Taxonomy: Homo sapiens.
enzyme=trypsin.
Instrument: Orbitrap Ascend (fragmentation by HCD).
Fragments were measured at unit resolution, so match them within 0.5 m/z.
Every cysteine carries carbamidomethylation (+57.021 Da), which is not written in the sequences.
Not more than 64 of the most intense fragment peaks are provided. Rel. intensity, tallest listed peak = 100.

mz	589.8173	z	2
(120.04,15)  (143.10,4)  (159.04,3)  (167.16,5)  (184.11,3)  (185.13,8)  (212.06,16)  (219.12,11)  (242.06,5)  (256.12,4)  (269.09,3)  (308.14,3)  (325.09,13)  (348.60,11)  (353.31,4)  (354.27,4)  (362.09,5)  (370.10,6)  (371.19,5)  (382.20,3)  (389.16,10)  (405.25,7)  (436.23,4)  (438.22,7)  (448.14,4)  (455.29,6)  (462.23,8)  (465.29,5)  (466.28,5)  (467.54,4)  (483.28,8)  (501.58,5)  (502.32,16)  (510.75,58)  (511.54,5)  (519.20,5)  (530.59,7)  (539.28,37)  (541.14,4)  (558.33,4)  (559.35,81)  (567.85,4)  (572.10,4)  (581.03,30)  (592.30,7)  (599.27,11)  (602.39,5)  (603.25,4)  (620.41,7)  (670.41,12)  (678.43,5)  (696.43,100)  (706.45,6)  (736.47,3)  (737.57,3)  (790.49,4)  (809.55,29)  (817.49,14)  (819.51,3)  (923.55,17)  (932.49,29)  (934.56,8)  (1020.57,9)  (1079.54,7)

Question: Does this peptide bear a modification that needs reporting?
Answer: Yes. On the peptide: a heavy SILAC label on R11.

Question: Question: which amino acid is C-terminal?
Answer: R, that is, arginine.

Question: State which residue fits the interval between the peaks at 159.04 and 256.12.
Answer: Observed difference: 97.08. Matching residue: proline (P). Residue mass: 97.05.

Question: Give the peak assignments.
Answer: 185.13 = y1 +R[+10.0083]; 389.16 = y3 +FG; 502.32 = y4 +L; 559.35 = y5 +G; 696.43 = y6 +H; 348.60 = y6^2; 809.55 = y7 +L; 405.25 = y7^2; 923.55 = y8 +N; 462.23 = y8^2; 1020.57 = y9 +P; 510.75 = y9^2; 539.28 = y10^2 +G; 159.04 = b2 +TG; 256.12 = b3 +P; 370.10 = b4 +N; 483.28 = b5 +L; 620.41 = b6 +H; 790.49 = b8 +GL; 167.16 = y1-H2O; 678.43 = y6-H2O; 353.31 = b4-NH3; 465.29 = b5-H2O; 466.28 = b5-NH3; 602.39 = b6-H2O; 455.29 = a5; 592.30 = a6; 581.03 = precursor-H2O^2; 120.04 = imm F

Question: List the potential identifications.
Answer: TGPNLHGLFGR[+10.0083], probability 0.99

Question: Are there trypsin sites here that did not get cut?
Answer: No missed cleavages.